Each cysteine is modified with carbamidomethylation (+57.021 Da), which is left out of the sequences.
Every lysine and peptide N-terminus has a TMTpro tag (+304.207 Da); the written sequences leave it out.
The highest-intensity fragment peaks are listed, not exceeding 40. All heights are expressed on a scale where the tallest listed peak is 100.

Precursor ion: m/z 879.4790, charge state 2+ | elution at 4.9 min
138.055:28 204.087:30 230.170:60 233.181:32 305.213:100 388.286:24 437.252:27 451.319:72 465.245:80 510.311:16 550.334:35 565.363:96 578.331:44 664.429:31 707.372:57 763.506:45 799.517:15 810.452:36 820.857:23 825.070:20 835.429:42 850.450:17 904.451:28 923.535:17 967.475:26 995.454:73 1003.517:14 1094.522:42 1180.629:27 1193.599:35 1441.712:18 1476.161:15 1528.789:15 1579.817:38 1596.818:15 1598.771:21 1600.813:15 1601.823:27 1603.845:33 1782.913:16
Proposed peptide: CLEGACVVNK (confidence 0.99)
Modified residues: only the fixed ones; Formula: C62[13C]14H130N16[15N]4O22S2; Theoretical neutral mass: 1756.9461 Da; Mass error: -1.5 ppm; Matched intensity: 59%; Bonds covered: 8 of 9; Protein match: Prolow-density lipoprotein receptor-related protein 1 (LRP1, Q07954); Protein positions: 4347-4356; Species: Homo sapiens; Order not fixed by the main ion series: G4-A5
What each peak is: y1 +K (451.319); y2 +N (565.363); y3 +V (664.429); y4 +V (763.506); y5 +C (923.535); y8 +EGA (1180.629); b1 +C (465.245); b2 +L (578.331); b3 +E (707.372); b5 +GA (835.429); b6 +C (995.454); b7 +V (1094.522); b8 +V (1193.599); a1 (437.252); a2 (550.334); intact tag (305.213)

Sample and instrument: Origin (species): Homo sapiens. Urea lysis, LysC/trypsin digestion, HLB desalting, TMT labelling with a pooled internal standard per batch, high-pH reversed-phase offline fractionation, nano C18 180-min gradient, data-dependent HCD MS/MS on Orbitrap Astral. Recorded for this sample: run type: fraction series; material: spinal cord tissue; extract: high-pH reversed-phase peptide fraction; fraction: 87. Digestion of the proteins employed trypsin. The fragmentation method was HCD, and the measurements were made on Orbitrap Astral.